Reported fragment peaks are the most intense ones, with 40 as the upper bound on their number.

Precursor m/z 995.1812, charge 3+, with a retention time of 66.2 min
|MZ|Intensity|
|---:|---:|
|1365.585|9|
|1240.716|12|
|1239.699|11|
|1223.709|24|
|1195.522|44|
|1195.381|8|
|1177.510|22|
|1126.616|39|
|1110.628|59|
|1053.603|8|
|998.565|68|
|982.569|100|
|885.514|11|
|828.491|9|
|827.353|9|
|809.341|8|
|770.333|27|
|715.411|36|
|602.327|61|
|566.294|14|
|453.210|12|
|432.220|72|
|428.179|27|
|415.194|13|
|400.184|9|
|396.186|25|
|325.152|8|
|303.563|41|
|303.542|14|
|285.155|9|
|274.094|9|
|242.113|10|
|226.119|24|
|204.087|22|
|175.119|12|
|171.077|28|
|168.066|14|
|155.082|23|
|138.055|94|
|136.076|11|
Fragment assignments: {"175.119": "y1", "432.220": "y4", "602.327": "y6", "715.411": "y7", "828.491": "y8", "885.514": "y9", "982.569": "y10", "1053.603": "y11", "1110.628": "y12", "1223.709": "y13", "155.082": "b2", "242.113": "b3", "428.179": "b5", "770.333": "b9", "827.353": "b10", "1195.522": "b14", "1365.585": "b16", "415.194": "y4-NH3", "809.341": "b10-H2O", "1177.510": "b14-H2O", "400.184": "a5", "171.077": "internal-P[Oxidation]G", "226.119": "internal-PQ", "325.152": "internal-GPP[Oxidation]G", "396.186": "internal-P[Oxidation]GPQ", "453.210": "internal-P[Oxidation]GPQG", "566.294": "internal-P[Oxidation]GPQGL"}
Interpretation: GPSGEP[Oxidation]GTAGPP[Oxidation]GTP[Oxidation]GPQGLLGAPGILGLP[Oxidation]GSR - 65%; else anything else - 35%
Measured neutral mass: 2982.522 Da

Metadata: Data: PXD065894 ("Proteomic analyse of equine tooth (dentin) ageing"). The analysed material came from Equus caballus. The sample: material: dentin. Digested with trypsin. Note that the instrument was Q Exactive HF.